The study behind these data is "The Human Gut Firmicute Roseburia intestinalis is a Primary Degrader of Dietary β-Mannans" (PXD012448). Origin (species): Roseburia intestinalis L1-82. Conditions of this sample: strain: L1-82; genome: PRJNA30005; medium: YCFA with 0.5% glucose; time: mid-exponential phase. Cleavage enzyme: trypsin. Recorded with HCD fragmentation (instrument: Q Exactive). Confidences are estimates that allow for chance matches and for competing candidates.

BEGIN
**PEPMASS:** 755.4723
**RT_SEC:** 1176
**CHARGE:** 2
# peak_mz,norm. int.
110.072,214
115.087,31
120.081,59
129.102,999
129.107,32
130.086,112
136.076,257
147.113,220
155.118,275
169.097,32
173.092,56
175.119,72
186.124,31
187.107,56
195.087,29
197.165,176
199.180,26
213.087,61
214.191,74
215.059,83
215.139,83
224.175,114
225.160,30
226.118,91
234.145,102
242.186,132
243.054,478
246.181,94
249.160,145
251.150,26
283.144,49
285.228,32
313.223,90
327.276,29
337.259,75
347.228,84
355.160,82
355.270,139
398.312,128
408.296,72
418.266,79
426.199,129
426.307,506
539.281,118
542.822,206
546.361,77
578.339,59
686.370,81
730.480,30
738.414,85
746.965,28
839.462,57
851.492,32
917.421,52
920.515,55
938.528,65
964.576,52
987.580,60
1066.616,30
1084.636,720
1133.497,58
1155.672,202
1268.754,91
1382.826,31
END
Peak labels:
| m/z | ion |
|---|---|
| 129.102 | y(1)-H2O |
| 130.086 | y(1)-NH3 |
| 147.113 | y(1) |
| 169.097 | internal-AP |
| 173.092 | internal-AT |
| 214.191 | a(2) |
| 224.175 | b(2)-H2O |
| 225.160 | b(2)-NH3 |
| 226.118 | internal-APG |
| 242.186 | b(2) |
| 246.181 | y(2) |
| 313.223 | internal-AIK |
| 327.276 | a(3) |
| 337.259 | b(3)-H2O |
| 347.228 | y(3) |
| 355.160 | internal-PGAE |
| 355.270 | b(3) |
| 398.312 | a(4) |
| 408.296 | b(4)-H2O |
| 418.266 | y(4) |
| 426.199 | internal-PGAEA |
| 426.307 | b(4) |
| 539.281 | internal-PGAEAI |
| 542.822 | y(11)++ |
| 546.361 | y(5) |
| 578.339 | y(12)++ |
| 730.480 | y(7) |
| 851.492 | b(9) |
| 964.576 | b(10) |
| 987.580 | y(10) |
| 1066.616 | y(11)-H2O |
| 1084.636 | y(11) |
| 1155.672 | y(12) |
| 1268.754 | y(13) |
First choice: KLLAPGAEAIKATVK (0.99)
Precursor error: +0.7 ppm
Share of listed intensity explained: 64%
Bond coverage: 11 of 14
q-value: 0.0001
Protein: Fructose-1,6-bisphosphate aldolase, class II (fba, C7G5D8)